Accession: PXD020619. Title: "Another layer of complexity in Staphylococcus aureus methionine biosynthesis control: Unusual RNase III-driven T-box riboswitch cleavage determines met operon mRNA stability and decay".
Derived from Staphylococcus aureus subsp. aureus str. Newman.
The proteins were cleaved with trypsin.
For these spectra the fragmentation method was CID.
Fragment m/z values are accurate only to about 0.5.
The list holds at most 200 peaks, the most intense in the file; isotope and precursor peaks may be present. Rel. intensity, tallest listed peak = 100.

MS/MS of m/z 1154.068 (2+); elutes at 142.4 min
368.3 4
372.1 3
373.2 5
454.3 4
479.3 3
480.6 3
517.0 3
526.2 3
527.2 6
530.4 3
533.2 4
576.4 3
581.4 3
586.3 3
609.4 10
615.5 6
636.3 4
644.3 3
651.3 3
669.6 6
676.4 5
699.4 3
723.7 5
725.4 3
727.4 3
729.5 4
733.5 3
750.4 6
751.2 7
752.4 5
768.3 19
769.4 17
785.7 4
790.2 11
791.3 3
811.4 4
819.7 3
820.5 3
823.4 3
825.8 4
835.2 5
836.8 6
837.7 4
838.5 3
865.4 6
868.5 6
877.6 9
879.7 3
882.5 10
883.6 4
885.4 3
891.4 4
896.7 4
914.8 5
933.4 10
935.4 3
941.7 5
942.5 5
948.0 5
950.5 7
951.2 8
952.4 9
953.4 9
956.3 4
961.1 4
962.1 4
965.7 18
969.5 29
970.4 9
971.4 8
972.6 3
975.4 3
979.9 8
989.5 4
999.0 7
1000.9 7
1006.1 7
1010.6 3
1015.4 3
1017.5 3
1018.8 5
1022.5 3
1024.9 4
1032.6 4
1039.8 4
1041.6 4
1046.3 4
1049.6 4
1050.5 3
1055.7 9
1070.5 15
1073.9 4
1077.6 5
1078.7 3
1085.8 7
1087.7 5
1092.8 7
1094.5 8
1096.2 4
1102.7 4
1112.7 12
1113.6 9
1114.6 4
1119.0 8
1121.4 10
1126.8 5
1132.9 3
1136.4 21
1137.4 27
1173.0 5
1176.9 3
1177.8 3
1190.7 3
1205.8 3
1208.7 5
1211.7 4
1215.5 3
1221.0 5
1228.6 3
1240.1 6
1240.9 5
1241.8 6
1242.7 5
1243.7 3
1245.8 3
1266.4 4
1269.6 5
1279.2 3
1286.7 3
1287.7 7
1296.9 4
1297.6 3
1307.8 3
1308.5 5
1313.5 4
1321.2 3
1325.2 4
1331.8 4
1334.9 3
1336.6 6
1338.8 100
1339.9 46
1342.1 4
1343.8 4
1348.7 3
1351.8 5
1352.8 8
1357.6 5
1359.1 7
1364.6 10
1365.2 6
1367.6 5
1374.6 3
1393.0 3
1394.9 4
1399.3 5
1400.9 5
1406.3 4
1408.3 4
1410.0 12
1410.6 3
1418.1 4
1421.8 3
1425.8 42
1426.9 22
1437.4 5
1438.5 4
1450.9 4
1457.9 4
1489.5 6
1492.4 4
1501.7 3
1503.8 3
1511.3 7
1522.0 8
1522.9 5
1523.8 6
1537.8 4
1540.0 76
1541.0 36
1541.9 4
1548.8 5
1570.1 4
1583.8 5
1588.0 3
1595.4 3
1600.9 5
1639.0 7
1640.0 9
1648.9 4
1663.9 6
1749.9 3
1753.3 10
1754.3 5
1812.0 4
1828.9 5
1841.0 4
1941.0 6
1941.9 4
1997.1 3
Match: DYEFNVNSPEFQDLELLVK(+8.01) (almost certain, 99%)
Elemental formula: C99[13C]6H155N21[15N]2O35 | Monoisotopic mass: 2306.1198 Da | Share of listed intensity explained: 37% | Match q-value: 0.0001 | From protein: Protein DltD (dltD, A0A0H3K6Z5) | Position in protein: 276-294 | Species: Staphylococcus aureus | Order taken from the database: D1-N5, Q12-L14, E15-L16, L17-K19
Labelled peaks:
- 609.4: y_5
- 651.3: b_5-H2O
- 750.4: b_6-H2O
- 768.3: b_6
- 865.4: b_7-NH3
- 882.5: b_7
- 883.6: b_7 M+1
- 952.4: b_8-NH3
- 965.7: y_8
- 969.5: b_8
- 970.4: b_8 M+1
- 1112.7: y_9
- 1113.6: y_9 M+1
- 1241.8: y_10
- 1242.7: y_10 M+1
- 1338.8: y_11
- 1339.9: y_11 M+1
- 1425.8: y_12
- 1426.9: y_12 M+1
- 1522.0: y_13-H2O
- 1540.0: y_13
- 1541.0: y_13 M+1
- 1639.0: y_14
- 1640.0: y_14 M+1
- 1941.0: b_16
- 1941.9: b_16 M+1